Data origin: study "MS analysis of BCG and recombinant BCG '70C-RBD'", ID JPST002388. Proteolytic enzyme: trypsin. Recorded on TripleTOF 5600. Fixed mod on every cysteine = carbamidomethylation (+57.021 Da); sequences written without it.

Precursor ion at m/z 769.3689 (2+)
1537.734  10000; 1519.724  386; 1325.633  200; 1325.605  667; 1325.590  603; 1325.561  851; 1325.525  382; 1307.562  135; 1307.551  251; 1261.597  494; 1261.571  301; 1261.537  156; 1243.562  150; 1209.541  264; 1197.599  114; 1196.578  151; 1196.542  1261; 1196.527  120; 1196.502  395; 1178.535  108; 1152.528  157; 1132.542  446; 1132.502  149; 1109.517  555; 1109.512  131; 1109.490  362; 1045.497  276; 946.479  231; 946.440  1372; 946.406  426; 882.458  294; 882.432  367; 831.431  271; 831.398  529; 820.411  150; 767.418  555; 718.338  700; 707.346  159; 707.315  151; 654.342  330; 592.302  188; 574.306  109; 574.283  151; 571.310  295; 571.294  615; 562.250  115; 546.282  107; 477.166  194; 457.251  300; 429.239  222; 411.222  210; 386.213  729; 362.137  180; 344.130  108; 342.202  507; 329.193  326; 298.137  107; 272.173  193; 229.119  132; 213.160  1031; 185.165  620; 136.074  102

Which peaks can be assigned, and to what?
272.173 is y2 +PR | 329.193 is y3 +G | 386.213 is y4 +G | 457.251 is y5 +A | 571.294 is y6 +N | 718.338 is y7 +M[+15.9949] | 831.398 is y8 +L | 946.440 is y9 +D | 1109.512 is y10 +Y | 1196.542 is y11 +S | 1325.590 is y12 +E | 213.160 is b2 +IV | 342.202 is b3 +E | 429.239 is b4 +S | 592.302 is b5 +Y | 707.315 is b6 +D | 820.411 is b7 +L | 1152.528 is b10 +M[+15.9949]NA | 1209.541 is b11 +G | 767.418 is y8-CH4SO | 1132.542 is y11-CH4SO | 1178.535 is y11-H2O | 1307.562 is y12-H2O | 411.222 is b4-H2O | 574.283 is b5-H2O | 185.165 is a2 | 1537.734 is p | 136.074 is imm(Y)

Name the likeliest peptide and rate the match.
IVESYDLM[+15.9949]NAGGPR
Reliability: almost certain, 99%
Not ruled out: nothing close

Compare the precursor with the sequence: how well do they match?
Referenced to the computed m/z of 769.3694, the error is -0.6 ppm.

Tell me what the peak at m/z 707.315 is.
The peak at m/z 707.315 is the ion b6, which here means the first 6 residues (IVESYD), charge 1+.

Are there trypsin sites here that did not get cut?
Missed sites: 0.